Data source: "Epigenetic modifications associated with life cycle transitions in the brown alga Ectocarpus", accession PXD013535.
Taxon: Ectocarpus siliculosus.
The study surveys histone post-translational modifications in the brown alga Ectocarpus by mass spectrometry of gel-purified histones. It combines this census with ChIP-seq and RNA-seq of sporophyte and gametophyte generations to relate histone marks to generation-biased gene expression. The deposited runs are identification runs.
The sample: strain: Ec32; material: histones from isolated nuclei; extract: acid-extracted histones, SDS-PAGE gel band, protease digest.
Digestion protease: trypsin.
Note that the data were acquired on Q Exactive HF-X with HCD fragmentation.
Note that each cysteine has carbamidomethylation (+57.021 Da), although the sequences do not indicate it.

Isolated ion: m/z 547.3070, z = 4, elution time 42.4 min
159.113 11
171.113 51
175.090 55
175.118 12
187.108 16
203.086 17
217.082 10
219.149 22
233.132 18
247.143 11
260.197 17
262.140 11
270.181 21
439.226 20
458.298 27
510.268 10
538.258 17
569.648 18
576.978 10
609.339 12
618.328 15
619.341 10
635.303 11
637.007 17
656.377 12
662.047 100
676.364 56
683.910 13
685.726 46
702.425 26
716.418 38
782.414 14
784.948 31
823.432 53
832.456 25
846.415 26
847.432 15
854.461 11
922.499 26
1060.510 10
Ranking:
* MAPRPTQLLRPAVHCPTIK	fairly confident, 90%
PTMs: only the fixed ones
Monoisotopic mass: 2185.1976 Da
Error: +0.6 ppm
Share of listed intensity explained: 45%
Cleavages seen: 7 of 18
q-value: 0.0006
Protein match: 60S ribosomal protein L13 (Esi_0084_0036, D7G7K6)
Residues whose order the peaks leave open: P3-A12, P16-T17, I18-K19
Assignments: [(171.113, "internal AV"), (175.090, "a2"), (203.086, "b2"), (260.197, "y2"), (458.298, "y4"), (576.978, "b15 3+"), (618.328, "y5"), (662.047, "y17 3+"), (685.726, "y18 3+"), (716.418, "b13 2+"), (784.948, "b14 2+"), (854.461, "y7")]